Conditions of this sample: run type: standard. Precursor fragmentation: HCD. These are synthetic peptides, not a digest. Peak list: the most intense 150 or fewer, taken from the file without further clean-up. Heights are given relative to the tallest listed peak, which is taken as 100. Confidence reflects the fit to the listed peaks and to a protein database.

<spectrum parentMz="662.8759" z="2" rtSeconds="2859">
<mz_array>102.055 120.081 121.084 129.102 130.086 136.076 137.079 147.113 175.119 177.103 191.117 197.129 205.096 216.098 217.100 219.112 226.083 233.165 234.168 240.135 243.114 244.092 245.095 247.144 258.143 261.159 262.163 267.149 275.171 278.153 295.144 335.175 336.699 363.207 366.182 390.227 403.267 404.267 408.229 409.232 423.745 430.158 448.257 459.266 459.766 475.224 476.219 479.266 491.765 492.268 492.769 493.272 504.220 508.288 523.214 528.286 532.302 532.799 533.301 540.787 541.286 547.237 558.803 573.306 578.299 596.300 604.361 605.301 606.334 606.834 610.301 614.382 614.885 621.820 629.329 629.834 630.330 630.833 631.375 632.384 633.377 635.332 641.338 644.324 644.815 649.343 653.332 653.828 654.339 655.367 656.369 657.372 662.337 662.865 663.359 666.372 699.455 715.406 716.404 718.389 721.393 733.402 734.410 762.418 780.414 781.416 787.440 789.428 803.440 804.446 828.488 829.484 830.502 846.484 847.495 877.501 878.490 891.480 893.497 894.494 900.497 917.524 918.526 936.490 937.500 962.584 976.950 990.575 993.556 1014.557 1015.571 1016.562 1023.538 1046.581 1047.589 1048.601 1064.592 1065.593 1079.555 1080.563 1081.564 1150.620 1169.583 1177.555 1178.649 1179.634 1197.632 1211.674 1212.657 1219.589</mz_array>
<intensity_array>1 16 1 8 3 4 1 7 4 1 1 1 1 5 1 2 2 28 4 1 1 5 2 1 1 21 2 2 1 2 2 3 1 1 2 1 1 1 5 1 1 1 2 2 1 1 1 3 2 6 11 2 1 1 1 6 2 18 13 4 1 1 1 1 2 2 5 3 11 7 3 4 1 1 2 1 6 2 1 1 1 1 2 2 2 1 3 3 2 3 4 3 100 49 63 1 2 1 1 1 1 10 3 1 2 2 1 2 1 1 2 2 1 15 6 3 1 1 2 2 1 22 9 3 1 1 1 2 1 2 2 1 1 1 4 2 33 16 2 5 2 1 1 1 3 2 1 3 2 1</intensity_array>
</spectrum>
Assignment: LFFALERIGMK
Estimated confidence: high
Next best: nothing close
Modifications: none | Formula: C63H101N15O14S | Monoisotopic mass: 1323.7373 Da | Precursor error: -0.1 ppm | Bond coverage: 10 of 10 | Neutral mass: 1323.737 Da | Residues whose order the peaks leave open: none
Fragment ions: 1064.592: y9; 233.165: a2; 917.524: y8; 261.159: b2; 532.799: y9++; 120.081: immonium F; 1065.593: y9 isotope; 846.484: y7; 533.301: y9++ isotope; 606.334: y10++; 733.402: y6; 918.526: y8 isotope; 129.102: y1-H2O; 606.834: y10++ isotope; 147.113: y1; 847.495: y7 isotope; 604.361: y5; 408.229: b3; 1047.589: b9; 234.168: a2 isotope; 130.086: y1-NH3; 1211.674: y10; 734.410: y6 isotope; 479.266: b4; 877.501: b7; 335.175: y3; 1178.649: b10; 459.266: y8++; 366.182: internal FFA; 262.163: b2 isotope; 448.257: y4; 1048.601: b9 isotope; 267.149: internal FF-CO; 219.112: internal FA; 278.153: y2; 990.575: b8; 295.144: internal FF; 423.745: y7++; 409.232: b3 isotope; 1046.581: y9-H2O; 962.584: a8; 191.117: internal FA-CO; 900.497: y8-NH3; 121.084: immonium F isotope; 459.766: y8++ isotope; 102.055: immonium E; 721.393: b6